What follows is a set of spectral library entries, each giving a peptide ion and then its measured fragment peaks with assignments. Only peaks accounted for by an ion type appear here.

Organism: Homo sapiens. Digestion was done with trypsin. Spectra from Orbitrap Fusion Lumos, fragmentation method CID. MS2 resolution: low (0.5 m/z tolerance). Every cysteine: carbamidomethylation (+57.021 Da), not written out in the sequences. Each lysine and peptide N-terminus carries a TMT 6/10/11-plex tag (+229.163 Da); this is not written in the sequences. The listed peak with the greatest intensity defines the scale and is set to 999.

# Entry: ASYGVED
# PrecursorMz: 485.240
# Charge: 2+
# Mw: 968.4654
         m/e     Relative          Ion
======================================
      245.11          298       y2-H2O
      263.10          248           y2
      362.18           17           y3
      388.31           15           b2
      476.28          131 precursor-H2O 2+
      551.37           38           b3
      608.38          143           b4
      707.46          999           b5
      836.53          281           b6
Posterior probability: 0.99